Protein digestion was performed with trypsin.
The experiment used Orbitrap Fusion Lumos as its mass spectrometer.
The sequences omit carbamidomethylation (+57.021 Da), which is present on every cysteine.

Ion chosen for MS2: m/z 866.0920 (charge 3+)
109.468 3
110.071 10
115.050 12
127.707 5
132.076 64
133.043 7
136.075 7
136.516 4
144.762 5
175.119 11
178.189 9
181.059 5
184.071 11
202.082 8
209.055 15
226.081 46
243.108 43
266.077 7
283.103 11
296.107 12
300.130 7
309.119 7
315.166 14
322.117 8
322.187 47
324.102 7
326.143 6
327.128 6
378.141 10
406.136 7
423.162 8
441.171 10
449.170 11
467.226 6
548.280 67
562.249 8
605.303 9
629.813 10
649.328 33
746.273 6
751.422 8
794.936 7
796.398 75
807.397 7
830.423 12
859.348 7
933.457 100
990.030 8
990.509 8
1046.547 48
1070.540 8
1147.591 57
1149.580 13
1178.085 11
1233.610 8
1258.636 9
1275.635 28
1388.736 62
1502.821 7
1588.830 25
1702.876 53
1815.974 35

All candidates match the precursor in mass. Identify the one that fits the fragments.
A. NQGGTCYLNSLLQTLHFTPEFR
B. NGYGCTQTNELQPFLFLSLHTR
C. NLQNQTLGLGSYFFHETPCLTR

Answer: A
Matched b and y ions by option: 19 for A, 2 for B and 1 for C.

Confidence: 0.99
Annotated peaks: 110.07: immonium H, 115.05: internal GG, 133.04: immonium C(cam), 136.08: immonium Y, 175.12: y1, 184.07: internal NS-H2O, 202.08: internal NS, 226.08: b2-NH3, 243.11: b2, 283.10: b3-NH3, 296.11: internal CY-CO, 300.13: b3, 315.17: internal LNS, 322.19: y2, 324.10: internal CY, 441.17: b5-NH3, 467.23: y7(2+), 548.28: y4, 629.81: y10-NH3(2+), 649.33: y5, 751.42: y12(2+), 794.94: y13(2+), 796.40: y6, 933.46: y7, 990.03: y16(2+), 1046.55: y8, 1147.59: y9, 1258.64: y10-NH3, 1275.64: y10, 1388.74: y11, 1588.83: y13, 1702.88: y14, 1815.97: y15